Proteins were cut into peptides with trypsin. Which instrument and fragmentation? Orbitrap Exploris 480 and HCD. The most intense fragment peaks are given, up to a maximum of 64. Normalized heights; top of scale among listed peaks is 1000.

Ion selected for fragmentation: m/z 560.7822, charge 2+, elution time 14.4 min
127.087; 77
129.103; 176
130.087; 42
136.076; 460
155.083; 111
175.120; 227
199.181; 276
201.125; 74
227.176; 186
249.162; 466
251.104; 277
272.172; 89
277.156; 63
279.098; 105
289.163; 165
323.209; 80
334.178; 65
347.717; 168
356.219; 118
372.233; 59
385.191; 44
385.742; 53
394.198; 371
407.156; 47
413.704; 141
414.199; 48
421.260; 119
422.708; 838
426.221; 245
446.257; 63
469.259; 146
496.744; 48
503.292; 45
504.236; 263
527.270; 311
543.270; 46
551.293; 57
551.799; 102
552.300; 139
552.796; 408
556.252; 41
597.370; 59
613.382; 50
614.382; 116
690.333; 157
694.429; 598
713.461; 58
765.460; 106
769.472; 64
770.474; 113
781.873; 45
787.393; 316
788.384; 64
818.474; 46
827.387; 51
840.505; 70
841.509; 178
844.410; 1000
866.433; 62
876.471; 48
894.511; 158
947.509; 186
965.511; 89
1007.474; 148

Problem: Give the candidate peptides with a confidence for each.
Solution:
1. LYGPYTHGGR | 99%

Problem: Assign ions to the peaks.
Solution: 127.09 is GP-28 internal | 136.08 is Imm-Y | 155.08 is GP internal | 175.12 is y1 | 249.16 is a2 | 277.16 is b2 | 289.16 is y3 | 334.18 is b3 | 385.19 is y7-18^2+ | 394.20 is y7^2+ | 413.70 is y8-18^2+ | 414.20 is y8-17^2+ | 422.71 is y8^2+ | 426.22 is y4 | 504.24 is y9^2+ | 527.27 is y5 | 556.25 is PYTHG internal | 690.33 is y6 | 787.39 is y7 | 827.39 is y8-17 | 844.41 is y8 | 1007.47 is y9

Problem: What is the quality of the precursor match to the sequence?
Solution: m/z calculated: 560.7803. Resulting error: +3.3 ppm.

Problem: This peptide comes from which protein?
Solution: Homing endonuclease LAGLIDADG domain-containing protein (SAMN02745219_00802, A0A1M6D2X2, Desulfofundulus thermosubterraneus), residues 52 to 61.